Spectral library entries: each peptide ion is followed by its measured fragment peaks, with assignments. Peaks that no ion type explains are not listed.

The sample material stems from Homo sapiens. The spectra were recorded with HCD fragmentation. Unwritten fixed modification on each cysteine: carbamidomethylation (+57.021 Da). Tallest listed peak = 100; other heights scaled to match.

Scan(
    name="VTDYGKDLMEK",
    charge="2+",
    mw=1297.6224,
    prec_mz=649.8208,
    ms2={
    102.055: (14, "imm E"),
    104.053: (11, "imm M"),
    129.103: (96, "y1-H2O"),
    130.087: (36, "y1-NH3"),
    136.076: (100, "imm Y"),
    147.113: (56, "y1"),
    173.129: (59, "a2"),
    183.113: (20, "b2-H2O"),
    186.124: (31, "internal GK"),
    189.087: (11, "internal TD-CO"),
    201.124: (41, "b2"),
    217.082: (15, "internal TD"),
    229.119: (12, "internal DL"),
    258.145: (40, "y2-H2O"),
    276.156: (22, "y2"),
    298.140: (27, "b3-H2O"),
    301.151: (14, "internal GKD"),
    316.151: (20, "b3"),
    407.196: (15, "y3"),
    414.234: (8, "internal GKDL"),
    464.215: (17, "internal DYGK"),
    492.248: (29, "y8^2"),
    520.281: (31, "y4"),
    549.761: (31, "y9^2"),
    600.285: (64, "y10^2"),
    635.307: (22, "y5"),
    640.815: (16, "parent-H2O^2"),
    763.404: (12, "y6"),
    779.352: (9, "b7"),
    820.425: (42, "y7"),
    892.442: (8, "b8"),
    983.490: (31, "y8"),
    1098.517: (44, "y9"),
    1199.568: (13, "y10")
}
)
Match confidence: almost certain

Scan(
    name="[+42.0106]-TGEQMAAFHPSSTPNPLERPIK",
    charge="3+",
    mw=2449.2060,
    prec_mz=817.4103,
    ms2={
    120.081: (57, "imm F"),
    129.102: (50, "y1-H2O"),
    147.113: (35, "y1"),
    183.077: (41, "b2-H2O"),
    302.136: (12, "a3"),
    315.130: (31, "internal GEQ"),
    330.130: (26, "b3"),
    356.172: (18, "internal AFH"),
    402.181: (14, "internal QMAA"),
    426.768: (16, "y7^2"),
    427.209: (16, "internal AAFH"),
    440.176: (17, "b4-H2O"),
    458.188: (23, "b4"),
    532.318: (11, "y9^2"),
    589.230: (14, "b5"),
    642.396: (15, "y5"),
    718.397: (16, "y13^2"),
    777.924: (12, "y14-H2O^2"),
    786.931: (31, "y14^2"),
    852.531: (49, "y7"),
    895.985: (15, "y16^2"),
    931.499: (22, "y17^2"),
    932.003: (33, "y17^2 13C"),
    966.573: (11, "y8"),
    997.018: (30, "y18^2"),
    1052.538: (17, "y19-NH3^2"),
    1061.051: (15, "y19^2"),
    1063.626: (42, "y9"),
    1418.764: (13, "y13-NH3"),
    1435.793: (100, "y13")
}
)
Match confidence: almost certain